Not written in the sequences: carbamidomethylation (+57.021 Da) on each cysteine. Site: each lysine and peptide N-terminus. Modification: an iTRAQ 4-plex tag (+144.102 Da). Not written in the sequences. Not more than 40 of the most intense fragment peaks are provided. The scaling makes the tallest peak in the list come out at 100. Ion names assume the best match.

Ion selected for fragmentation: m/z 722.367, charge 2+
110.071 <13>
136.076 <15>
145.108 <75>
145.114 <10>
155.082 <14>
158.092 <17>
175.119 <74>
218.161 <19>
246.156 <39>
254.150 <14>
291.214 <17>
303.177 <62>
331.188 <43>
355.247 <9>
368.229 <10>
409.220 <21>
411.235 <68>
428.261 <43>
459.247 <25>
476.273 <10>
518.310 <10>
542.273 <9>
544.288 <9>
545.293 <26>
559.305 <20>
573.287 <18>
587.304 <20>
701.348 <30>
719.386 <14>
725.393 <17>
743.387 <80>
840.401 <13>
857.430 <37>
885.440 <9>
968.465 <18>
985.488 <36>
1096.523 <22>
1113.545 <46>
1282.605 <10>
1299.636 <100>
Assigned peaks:
intact tag: 145.108
int. PG: 155.082
y1-NH3: 158.092
y1: 175.119
int. PGV: 254.150
b1: 331.188
y4-NH3: 411.235
y4: 428.261
b2: 459.247
y5-NH3: 542.273
y5: 559.305
b3: 587.304
b4: 701.348
y7: 743.387
y8-NH3: 840.401
y8: 857.430
b6: 885.440
y9-NH3: 968.465
y9: 985.488
y10-NH3: 1096.523
Proposed sequence: WQQNPSMPGVR
Confidence: firm, 99%
PTMs: only the fixed ones | Formula: C60[13C]3H98N19[15N]O17S | Monoisotopic mass: 1442.7211 Da | Matched intensity: 58% | Protein: Spermidine/spermine N(1)-acetyltransferase-like protein 1 (Satl1, Q9D5N8) | Protein positions: 433-443 | Taxon: Mus musculus | Observed mass: 1442.719 Da

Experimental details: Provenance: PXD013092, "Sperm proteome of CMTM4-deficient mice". The sample is from Mus musculus. Sample conditions: material: sperm; itraq mix: Cmtm4 knockout and wild type. Enzyme: trypsin. Mass spectrometer used: Q Exactive.